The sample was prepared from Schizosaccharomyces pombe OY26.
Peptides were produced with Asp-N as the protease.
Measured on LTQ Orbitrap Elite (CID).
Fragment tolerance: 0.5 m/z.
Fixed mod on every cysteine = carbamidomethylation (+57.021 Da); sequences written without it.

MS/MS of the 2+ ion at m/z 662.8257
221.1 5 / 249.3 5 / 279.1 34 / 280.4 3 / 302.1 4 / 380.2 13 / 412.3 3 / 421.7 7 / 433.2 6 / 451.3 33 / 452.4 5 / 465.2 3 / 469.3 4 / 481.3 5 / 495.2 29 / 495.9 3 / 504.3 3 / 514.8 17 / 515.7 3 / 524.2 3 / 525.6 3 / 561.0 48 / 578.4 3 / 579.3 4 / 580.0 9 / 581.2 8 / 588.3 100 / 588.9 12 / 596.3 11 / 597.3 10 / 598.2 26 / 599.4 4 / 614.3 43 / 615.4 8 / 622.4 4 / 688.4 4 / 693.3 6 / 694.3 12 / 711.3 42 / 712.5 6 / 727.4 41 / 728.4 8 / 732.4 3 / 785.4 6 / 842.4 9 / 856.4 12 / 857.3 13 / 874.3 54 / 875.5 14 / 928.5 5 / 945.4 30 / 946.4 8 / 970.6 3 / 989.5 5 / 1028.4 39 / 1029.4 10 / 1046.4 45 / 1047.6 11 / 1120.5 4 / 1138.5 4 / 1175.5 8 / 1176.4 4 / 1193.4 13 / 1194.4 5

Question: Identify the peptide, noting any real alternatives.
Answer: DAPANELYATFL [99%]

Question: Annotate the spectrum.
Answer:
ion	m/z
y2	279.1
y3	380.2
y4	451.3
y5	614.3
y6	727.4
y7	856.4
y10	1138.5
b6	598.2
b7	711.3
b8	874.3
b9	945.4
b10	1046.4
b11	1193.4
y4-H2O	433.2
y5-H2O	596.3
y10-H2O	1120.5
b7-H2O	693.3
b7-NH3	694.3
b8-NH3	857.3
b9-NH3	928.5
b10-H2O	1028.4
b11-H2O	1175.5
y4 isotope	452.4
y5 isotope	615.4
y6 isotope	728.4
b8 isotope	875.5
b9 isotope	946.4
b11 isotope	1194.4